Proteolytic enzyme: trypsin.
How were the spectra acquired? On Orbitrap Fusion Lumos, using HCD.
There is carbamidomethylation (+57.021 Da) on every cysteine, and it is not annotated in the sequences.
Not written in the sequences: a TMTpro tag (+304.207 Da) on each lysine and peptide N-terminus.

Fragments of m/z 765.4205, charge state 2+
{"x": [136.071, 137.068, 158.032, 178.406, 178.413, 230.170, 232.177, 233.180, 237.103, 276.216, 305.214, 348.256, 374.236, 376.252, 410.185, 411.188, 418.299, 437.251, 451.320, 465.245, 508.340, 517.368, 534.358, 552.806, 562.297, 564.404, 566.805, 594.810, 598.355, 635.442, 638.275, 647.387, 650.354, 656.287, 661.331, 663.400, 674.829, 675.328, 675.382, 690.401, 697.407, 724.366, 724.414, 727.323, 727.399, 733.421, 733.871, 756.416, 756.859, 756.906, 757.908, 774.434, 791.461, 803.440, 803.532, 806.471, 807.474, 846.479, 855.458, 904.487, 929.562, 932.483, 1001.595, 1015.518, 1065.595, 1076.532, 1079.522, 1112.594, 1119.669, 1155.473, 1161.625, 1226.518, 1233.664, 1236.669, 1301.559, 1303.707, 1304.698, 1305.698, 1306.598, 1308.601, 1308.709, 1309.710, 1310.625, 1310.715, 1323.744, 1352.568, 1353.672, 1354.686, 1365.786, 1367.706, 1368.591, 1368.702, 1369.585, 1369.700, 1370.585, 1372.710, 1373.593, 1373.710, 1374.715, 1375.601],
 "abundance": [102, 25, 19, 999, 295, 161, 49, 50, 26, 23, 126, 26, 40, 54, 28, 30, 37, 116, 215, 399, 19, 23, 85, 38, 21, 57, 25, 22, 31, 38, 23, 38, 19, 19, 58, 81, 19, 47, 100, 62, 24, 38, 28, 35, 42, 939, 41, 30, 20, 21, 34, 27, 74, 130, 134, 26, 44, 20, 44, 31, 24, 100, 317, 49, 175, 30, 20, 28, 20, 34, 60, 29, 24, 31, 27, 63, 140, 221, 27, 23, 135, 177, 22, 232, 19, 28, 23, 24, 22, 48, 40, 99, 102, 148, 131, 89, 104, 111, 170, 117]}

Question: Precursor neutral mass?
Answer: 1528.826 Da, calculated as (m/z − 1.00728) × 2.

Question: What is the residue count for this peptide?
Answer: The peptide has 7 residues.

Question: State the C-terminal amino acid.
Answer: Lysine (K)

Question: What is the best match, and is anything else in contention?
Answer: CPLQEM[Oxidation]K
Certainty: 0.99

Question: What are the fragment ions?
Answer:
  733.421 parent-CH4SO^2+
  465.245 b1
  1001.595 y6-CH4SO
  451.320 y1
  1065.595 y6
  803.440 b4
  305.214 whole tag
  437.251 a1
  932.483 b5
  675.382 b3
  534.358 y2-CH4SO
  663.400 y3-CH4SO
  791.461 y4-CH4SO
  1015.518 b6-CH4SO
  855.458 y4
  727.399 y3
  647.387 a3
  904.487 a5
  598.355 y2
  756.416 parent-H2O^2+
  756.906 parent-NH3^2+
  562.297 b2
  1079.522 b6